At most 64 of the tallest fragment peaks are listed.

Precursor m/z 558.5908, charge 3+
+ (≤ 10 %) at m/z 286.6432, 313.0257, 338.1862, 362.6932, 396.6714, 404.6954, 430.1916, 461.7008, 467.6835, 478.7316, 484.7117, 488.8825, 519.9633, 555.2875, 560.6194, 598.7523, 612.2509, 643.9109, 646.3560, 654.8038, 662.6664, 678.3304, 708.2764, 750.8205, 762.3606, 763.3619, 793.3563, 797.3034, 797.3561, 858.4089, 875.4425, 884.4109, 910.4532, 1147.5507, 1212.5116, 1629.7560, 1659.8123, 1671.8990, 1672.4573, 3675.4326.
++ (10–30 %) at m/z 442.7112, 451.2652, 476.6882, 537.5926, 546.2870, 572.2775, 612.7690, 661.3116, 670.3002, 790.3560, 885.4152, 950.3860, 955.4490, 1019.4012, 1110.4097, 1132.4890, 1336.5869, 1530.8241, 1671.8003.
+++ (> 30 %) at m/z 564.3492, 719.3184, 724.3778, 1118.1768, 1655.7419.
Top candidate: HGK[hydroxyisobutyryl]YM[Oxidation]AC[Carbamidomethyl]C[Carbamidomethyl]LLYR (confidence 90%)
Mass error: -1.1 ppm
Cleavages seen: 7 of 11
What each peak is: b4++ = 286.6432, y2+ = 338.1862, y5++ = 362.6932, y6++ = 442.7112, y3+ = 451.2652, y4+ = 564.3492, b4+ = 572.2775, b9++ = 612.2509, b5+ = 719.3184, y5+ = 724.3778, a6+ = 762.3606, b6+ = 790.3560, y6+ = 884.4109, b7+ = 950.3860, y7+ = 955.4490, b8+ = 1110.4097, b10+ = 1336.5869

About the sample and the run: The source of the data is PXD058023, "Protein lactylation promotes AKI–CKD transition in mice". Sample origin: Mus musculus. Experimental condition: material: kidney. Proteolysis was carried out with trypsin. The experiment used timsTOF Pro as its mass spectrometer. The software merged each recognised isotope cluster into one peak at charge 1.